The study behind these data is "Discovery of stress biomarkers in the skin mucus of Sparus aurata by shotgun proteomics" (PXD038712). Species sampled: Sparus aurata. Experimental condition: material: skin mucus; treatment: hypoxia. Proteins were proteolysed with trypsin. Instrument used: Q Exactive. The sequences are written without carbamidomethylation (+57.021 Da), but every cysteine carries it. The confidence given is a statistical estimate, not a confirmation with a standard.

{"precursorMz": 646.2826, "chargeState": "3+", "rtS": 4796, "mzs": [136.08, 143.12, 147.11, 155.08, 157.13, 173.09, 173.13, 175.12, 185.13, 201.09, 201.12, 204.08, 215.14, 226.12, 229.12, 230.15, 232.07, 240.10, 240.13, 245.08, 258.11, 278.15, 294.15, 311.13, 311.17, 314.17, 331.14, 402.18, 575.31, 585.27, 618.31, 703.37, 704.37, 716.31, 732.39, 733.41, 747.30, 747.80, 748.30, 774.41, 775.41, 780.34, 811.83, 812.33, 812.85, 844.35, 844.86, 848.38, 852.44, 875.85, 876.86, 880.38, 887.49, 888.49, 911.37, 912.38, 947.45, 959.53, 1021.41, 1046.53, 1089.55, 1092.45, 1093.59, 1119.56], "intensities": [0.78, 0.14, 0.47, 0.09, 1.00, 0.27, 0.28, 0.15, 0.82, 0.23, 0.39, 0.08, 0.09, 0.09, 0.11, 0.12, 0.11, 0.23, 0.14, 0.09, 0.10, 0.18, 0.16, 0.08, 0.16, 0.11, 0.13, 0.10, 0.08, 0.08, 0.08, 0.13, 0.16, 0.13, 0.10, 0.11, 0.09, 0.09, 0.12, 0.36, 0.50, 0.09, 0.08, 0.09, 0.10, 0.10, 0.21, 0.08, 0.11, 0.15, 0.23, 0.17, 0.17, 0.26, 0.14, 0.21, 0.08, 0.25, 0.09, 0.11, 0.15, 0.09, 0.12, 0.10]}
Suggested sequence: LAEQAERYEDM(ox)AGYM(ox)K (prob. 0.90)
Modifications: oxidation on M11 and oxidation on M15 | Formula: C81H125N21O30S2 | Precursor error: -4.3 ppm | Explained intensity: 40% | Protein: 14-3-3 domain-containing protein (ywhaq, A0A671YPV9) | Protein positions: 13-28 | Species: Sparus aurata
Interpreted peaks:
136.08,Y immonium
147.11,y1
157.13,a2
185.13,b2
230.15,y2-CH4SO
294.15,y2
314.17,b3
585.27,y5
716.31,y12-CH4SO^2+
748.30,y12^2+
780.34,y13-CH4SO^2+
812.33,y13^2+
844.86,y14-CH4SO^2+
876.86,y14^2+
880.38,y15-CH4SO^2+
912.38,y15^2+
Likely co-fragmented peptide: GLCAIAQAESLR/2 at m/z 644.84, with y1 175.12, b3 331.14, b4 402.18, y5 575.31, y6 703.37, y7 774.41, y8 887.49